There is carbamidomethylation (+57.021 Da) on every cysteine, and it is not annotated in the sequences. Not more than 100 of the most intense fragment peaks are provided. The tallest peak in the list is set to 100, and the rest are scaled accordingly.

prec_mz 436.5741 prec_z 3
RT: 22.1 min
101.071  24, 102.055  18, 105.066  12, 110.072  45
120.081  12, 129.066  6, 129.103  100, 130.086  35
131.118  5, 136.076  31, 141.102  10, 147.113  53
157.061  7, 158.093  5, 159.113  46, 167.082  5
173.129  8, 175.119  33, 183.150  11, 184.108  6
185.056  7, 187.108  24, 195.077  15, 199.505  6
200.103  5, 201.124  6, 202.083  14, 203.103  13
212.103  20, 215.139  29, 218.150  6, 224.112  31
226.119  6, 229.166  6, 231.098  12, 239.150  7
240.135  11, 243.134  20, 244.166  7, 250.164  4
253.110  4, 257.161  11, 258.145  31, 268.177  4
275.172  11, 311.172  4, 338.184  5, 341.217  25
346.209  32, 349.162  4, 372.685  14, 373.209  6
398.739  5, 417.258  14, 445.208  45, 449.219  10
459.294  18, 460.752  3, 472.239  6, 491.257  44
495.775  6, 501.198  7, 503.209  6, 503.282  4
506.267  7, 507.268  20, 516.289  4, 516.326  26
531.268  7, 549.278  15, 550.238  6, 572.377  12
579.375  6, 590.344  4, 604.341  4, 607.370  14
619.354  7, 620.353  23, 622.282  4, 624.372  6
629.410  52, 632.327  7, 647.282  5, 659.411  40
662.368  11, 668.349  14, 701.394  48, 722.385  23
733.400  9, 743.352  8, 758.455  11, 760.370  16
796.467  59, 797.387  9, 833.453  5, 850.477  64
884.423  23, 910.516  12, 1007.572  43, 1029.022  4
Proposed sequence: VSNPNHSIIAQK 99%
Mods: none
Error: +0.9 ppm
Explained intensity: 39%
Bonds covered: 10 of 11
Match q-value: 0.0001
From protein: 4'-phosphopantetheine phosphatase (G4VQ30)
Protein's organism: Schistosoma mansoni
Stretches of unproven order: V1-S2
Assignments: 101.071 (immonium Q); 110.072 (immonium H); 129.103 (y1-H2O); 130.086 (y1-NH3); 147.113 (y1); 159.113 (a2); 187.108 (b2); 257.161 (y2-H2O); 258.145 (y2-NH3); 275.172 (y2); 338.184 (int HSI); 346.209 (y3); 349.162 (int PNH); 398.739 (y7++); 459.294 (y4); 495.775 (y9-NH3++); 549.278 (int PNHSI); 572.377 (y5); 659.411 (y6); 662.368 (int PNHSII); 796.467 (y7); 910.516 (y8); 1007.572 (y9)
Apparently also in the isolation window: KRPPQPLSAASR (3+, m/z 436.59): 175.119 (y1); 491.257 (y5); 604.341 (y6); 607.370 (b5); 701.394 (y7)

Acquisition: This sample is of Schistosoma mansoni origin. Recorded for this sample: material: esophageal fragment; time: adult, 45 days after mouse infection. Digestion enzyme: trypsin.